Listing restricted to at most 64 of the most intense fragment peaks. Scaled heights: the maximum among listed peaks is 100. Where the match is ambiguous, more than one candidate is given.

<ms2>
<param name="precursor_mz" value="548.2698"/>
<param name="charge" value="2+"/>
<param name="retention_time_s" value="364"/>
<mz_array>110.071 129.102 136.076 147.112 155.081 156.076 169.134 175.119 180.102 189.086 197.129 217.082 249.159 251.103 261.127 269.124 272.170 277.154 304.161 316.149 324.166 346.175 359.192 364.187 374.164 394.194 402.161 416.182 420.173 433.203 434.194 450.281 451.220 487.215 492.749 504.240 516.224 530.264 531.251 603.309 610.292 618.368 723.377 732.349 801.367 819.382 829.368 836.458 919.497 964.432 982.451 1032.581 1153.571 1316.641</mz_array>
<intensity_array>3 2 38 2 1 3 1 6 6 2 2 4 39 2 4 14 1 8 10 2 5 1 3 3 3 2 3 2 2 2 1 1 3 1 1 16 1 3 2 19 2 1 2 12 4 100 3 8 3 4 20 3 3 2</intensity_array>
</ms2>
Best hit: LYSEVAEER
Probability correct: 0.99
Runners-up: none
Modified residues: none; Chemical formula: C47H74N12O18; Calculated monoisotopic mass: 1094.5244 Da; Share of listed intensity explained: 75%; Bond coverage: 8 of 8; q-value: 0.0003; Observed mass: 1094.525 Da
Fragment matches: 136.076: Y immonium, 175.119: y1, 189.086: internal SE-CO, 217.082: internal SE, 249.159: a2, 251.103: internal YS, 277.154: b2, 304.161: y2, 316.149: internal SEV, 346.175: b3-H2O, 364.187: b3, 416.182: y3-NH3, 433.203: y3, 487.215: y4-NH3, 504.240: y4, 603.309: y5, 732.349: y6, 801.367: y7-H2O, 819.382: y7, 964.432: y8-H2O, 982.451: y8

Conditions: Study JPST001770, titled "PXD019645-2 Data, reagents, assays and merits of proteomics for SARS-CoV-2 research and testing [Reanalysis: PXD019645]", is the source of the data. Protein digestion was performed with trypsin. Tandem mass spectra were obtained on Orbitrap Fusion Lumos.